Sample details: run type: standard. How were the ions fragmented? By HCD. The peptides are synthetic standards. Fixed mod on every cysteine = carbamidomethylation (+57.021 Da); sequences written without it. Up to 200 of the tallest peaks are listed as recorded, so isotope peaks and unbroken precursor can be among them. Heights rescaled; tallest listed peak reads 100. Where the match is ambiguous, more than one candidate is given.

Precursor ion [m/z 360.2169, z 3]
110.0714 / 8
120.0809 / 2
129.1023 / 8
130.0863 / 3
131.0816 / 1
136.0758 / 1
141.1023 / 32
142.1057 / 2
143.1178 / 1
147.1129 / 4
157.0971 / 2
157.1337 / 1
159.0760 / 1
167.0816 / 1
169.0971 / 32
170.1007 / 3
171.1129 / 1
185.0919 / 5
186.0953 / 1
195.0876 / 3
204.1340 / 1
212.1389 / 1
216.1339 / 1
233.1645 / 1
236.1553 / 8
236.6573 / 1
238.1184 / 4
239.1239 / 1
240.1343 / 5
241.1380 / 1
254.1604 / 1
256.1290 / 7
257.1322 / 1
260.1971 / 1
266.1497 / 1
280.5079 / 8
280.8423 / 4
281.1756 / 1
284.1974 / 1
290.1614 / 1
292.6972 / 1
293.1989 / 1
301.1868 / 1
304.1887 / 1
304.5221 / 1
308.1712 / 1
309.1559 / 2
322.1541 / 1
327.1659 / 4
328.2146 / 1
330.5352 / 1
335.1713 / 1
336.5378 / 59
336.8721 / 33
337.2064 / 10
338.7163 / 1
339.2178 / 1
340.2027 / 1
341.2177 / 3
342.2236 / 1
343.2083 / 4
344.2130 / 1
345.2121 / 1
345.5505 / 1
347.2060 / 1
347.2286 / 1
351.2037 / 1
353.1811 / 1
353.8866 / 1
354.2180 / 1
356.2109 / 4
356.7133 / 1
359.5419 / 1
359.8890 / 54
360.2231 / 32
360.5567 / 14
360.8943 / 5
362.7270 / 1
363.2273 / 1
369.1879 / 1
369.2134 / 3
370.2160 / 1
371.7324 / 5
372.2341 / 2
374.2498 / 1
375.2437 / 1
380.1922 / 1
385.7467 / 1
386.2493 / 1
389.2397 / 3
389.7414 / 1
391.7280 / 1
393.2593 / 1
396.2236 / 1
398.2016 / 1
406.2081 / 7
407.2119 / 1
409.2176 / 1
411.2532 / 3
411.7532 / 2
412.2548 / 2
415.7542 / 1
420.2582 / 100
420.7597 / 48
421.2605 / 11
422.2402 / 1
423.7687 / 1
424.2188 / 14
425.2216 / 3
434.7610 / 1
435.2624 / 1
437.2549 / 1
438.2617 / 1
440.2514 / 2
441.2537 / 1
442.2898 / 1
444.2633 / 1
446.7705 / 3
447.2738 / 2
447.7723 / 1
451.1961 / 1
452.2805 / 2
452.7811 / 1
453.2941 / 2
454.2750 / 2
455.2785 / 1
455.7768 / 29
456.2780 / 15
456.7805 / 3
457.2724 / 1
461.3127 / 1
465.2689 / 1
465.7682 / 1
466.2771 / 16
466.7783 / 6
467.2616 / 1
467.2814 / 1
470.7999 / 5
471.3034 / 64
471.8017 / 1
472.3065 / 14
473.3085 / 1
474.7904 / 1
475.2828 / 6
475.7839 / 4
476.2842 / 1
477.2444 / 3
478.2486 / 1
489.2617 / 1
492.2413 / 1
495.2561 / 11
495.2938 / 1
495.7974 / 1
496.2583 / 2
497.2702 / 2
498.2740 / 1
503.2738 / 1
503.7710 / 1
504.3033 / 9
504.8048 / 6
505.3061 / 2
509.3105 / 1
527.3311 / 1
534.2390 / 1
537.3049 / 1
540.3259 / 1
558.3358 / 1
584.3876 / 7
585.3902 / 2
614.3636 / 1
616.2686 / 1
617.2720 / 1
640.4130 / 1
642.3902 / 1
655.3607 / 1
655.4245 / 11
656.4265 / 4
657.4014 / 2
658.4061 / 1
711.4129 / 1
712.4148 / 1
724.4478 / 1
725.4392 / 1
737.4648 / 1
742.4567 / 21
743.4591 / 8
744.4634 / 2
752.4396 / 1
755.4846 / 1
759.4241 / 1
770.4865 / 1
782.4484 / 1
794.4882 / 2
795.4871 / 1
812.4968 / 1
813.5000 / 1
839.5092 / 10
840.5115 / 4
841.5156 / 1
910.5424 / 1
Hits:
1) APAPSALPRAK: 99%
Formula: C48H83N15O13 | Backbone bonds with an ion: 9 of 10 | Order not fixed by the main ion series: R9-A10
Matched peaks:
m/z 147.1129: y1
m/z 374.2498: y3
m/z 471.3034: y4
m/z 236.1553: y4^2
m/z 584.3876: y5
m/z 292.6972: y5^2
m/z 655.4245: y6
m/z 328.2146: y6^2
m/z 742.4567: y7
m/z 371.7324: y7^2
m/z 839.5092: y8
m/z 420.2582: y8^2
m/z 280.5079: y8^3
m/z 910.5424: y9
m/z 455.7768: y9^2
m/z 304.1887: y9^3
m/z 504.3033: y10^2
m/z 336.5378: y10^3
m/z 169.0971: b2
m/z 240.1343: b3
m/z 424.2188: b5
m/z 495.2561: b6
m/z 129.1023: y1-H2O
m/z 130.0863: y1-NH3
m/z 453.2941: y4-H2O
m/z 454.2750: y4-NH3
m/z 724.4478: y7-H2O
m/z 362.7270: y7-H2O^2
m/z 411.2532: y8-H2O^2
m/z 446.7705: y9-H2O^2
m/z 495.2938: y10-H2O^2
m/z 406.2081: b5-H2O
m/z 477.2444: b6-H2O
m/z 141.1023: a2
m/z 212.1389: a3
m/z 396.2236: a5
m/z 467.2616: a6
m/z 131.0816: internal SA-CO
m/z 157.0971: internal PS-CO
m/z 159.0760: internal SA
m/z 167.0816: internal PS-H2O
m/z 185.0919: internal PS
m/z 238.1184: internal APS-H2O
m/z 254.1604: internal PR
m/z 256.1290: internal APS
m/z 266.1497: internal PAP
m/z 327.1659: internal APSA
m/z 353.1811: internal PAPS
m/z 369.2134: internal PSAL
m/z 537.3049: internal PAPSAL
m/z 142.1057: a2 13C
m/z 170.1007: b2 13C
m/z 186.0953: internal PS 13C
m/z 236.6573: y4^2 13C
m/z 239.1239: internal APS-H2O 13C
m/z 241.1380: b3 13C
m/z 257.1322: internal APS 13C
m/z 280.8423: y8^3 13C
m/z 281.1756: y8^3 13C2
m/z 293.1989: y5^2 13C
m/z 304.5221: y9^3 13C
m/z 336.8721: y10^3 13C
m/z 337.2064: y10^3 13C2
m/z 363.2273: y7-H2O^2 13C
m/z 370.2160: internal PSAL 13C
m/z 372.2341: y7^2 13C
m/z 407.2119: b5-H2O 13C
m/z 411.7532: y8-H2O^2 13C
m/z 412.2548: y8-H2O^2 13C2
m/z 420.7597: y8^2 13C
m/z 421.2605: y8^2 13C2
m/z 425.2216: b5 13C
m/z 447.2738: y9-H2O^2 13C
m/z 447.7723: y9-H2O^2 13C2
m/z 455.2785: y4-NH3 13C
m/z 456.2780: y9^2 13C
m/z 456.7805: y9^2 13C2
m/z 472.3065: y4 13C
m/z 473.3085: y4 13C2
m/z 478.2486: b6-H2O 13C
m/z 495.7974: y10-H2O^2 13C
m/z 496.2583: b6 13C
m/z 504.8048: y10^2 13C
m/z 505.3061: y10^2 13C2
m/z 585.3902: y5 13C
m/z 656.4265: y6 13C
m/z 743.4591: y7 13C
m/z 744.4634: y7 13C2
m/z 840.5115: y8 13C
m/z 841.5156: y8 13C2